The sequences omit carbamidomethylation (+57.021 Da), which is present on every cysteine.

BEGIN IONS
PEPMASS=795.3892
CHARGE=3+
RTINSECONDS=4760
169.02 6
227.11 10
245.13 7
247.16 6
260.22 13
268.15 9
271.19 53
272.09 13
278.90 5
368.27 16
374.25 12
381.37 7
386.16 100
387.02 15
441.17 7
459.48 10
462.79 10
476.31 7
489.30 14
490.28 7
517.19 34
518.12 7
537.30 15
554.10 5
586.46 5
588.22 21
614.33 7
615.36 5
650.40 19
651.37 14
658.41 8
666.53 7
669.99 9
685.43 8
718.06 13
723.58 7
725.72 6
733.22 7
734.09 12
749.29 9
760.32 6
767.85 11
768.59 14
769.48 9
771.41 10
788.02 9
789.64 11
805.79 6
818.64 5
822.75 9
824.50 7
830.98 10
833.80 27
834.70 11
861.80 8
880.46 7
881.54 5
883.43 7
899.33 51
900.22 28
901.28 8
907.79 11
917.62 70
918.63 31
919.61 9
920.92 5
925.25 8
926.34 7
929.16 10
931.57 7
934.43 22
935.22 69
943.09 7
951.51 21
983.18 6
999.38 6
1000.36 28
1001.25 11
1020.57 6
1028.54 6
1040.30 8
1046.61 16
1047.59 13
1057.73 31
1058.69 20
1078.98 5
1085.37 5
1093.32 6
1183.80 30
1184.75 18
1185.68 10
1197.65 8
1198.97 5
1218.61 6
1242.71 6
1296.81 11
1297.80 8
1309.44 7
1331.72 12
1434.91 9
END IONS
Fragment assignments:
- 260.22: y2 +LK
- 374.25: y3 +N
- 537.30: y4 +Y
- 650.40: y5 +L
- 917.62: y8 +PAV
- 459.48: y8^2
- 1046.61: y9 +E
- 1183.80: y10 +H
- 1296.81: y11 +L
- 767.85: y13^2 +TH
- 833.80: y14^2 +M
- 899.33: y15^2 +M
- 934.43: y16^2 +A
- 1000.36: y17^2 +M
- 1057.73: y18^2 +D
- 271.19: b2 +(fo)-IE
- 386.16: b3 +D
- 517.19: b4 +M
- 588.22: b5 +A
- 951.51: b8 +MMT
- 669.99: b11^2 +HLH
- 1028.54: y9-H2O
- 824.50: y14-H2O^2
- 789.64: parent-H2O^3
- 387.02: b3 13C
- 518.12: b4 13C
- 918.63: y8 13C
- 1047.59: y9 13C
- 1184.75: y10 13C
- 1297.80: y11 13C
Call: (fo)-IEDMAMMTHLHEPAVLYNLK
Estimated confidence: 90%
Chemical formula: C105H166N26O31S3
Cleavages seen: 15 of 19
Precursor neutral mass: 2383.146 Da

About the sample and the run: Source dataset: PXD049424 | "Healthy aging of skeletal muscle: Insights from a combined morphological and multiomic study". The material is from Homo sapiens. Sample details: material: skeletal muscle biopsy; clinical group: healthy (no neuromuscular disorder); extract: whole tissue protein lysate, tryptic digest. For digestion, trypsin was used. Note that the data were acquired on Orbitrap Fusion Lumos with HCD fragmentation. Low-resolution MS/MS; allow 0.5 m/z on fragment masses.